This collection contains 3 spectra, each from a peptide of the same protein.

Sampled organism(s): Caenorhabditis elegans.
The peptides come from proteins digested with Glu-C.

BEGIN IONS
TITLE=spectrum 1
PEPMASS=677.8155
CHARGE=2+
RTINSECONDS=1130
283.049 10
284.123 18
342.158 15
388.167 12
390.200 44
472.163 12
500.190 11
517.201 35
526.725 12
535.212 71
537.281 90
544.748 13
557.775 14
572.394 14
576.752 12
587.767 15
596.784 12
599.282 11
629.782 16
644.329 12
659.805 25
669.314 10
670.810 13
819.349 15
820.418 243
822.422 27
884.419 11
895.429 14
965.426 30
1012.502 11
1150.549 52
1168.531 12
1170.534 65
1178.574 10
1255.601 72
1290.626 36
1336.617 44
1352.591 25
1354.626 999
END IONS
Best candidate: VSSNM[+15.9949]PWFKGW
How sure: firm
Matched peaks: b5-H2O 517.201, b5 535.212, y4 537.281, p-NH3(2+) 669.314, y6 820.418, b8 965.426, b10 1150.549, y9 1168.531, p 1354.626

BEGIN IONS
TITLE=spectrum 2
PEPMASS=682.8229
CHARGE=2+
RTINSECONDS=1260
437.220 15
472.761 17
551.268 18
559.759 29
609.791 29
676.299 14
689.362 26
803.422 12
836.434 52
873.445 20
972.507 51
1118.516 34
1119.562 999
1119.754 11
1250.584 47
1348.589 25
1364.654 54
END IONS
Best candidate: NMPWFKGWAVE
How sure: firm
Matched peaks: b9(2+) 559.759, b5 676.299, y6 689.362, y7 836.434, b9 1118.516, y9 1119.562, y10 1250.584, p 1364.654

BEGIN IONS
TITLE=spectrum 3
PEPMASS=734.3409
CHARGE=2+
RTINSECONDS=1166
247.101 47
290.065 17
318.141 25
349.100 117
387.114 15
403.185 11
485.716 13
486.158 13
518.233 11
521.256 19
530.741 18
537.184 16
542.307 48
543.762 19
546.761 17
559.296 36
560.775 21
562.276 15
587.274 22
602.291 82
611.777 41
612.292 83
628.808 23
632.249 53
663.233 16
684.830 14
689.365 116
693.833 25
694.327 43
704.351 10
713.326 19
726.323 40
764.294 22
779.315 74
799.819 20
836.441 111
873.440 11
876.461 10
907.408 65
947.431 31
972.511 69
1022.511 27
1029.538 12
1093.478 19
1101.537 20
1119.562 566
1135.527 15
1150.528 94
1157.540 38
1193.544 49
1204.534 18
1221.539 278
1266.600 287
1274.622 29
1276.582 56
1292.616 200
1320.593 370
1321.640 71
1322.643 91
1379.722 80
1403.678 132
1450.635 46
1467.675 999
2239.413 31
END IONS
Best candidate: SNM[+15.9949]PWFKGWAVE
How sure: firm
Matched peaks: b5 632.249, y6 689.365, b6 779.315, y7 836.441, b7 907.408, y8 1022.511, y9-H2O 1101.537, y9 1119.562, b9 1150.528, b10-NH3 1204.534, b10 1221.539, y10 1266.600, a11 1292.616, b11 1320.593, p 1467.675

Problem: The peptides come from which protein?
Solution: Elongation factor 1-alpha (eef-1A.1, P53013).

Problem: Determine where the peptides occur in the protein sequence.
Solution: VSSNMPWFKGW (204-214), SNMPWFKGWAVE (206-217), NMPWFKGWAVE (207-217).

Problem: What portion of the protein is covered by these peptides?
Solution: Coverage 3% (14/463 residues).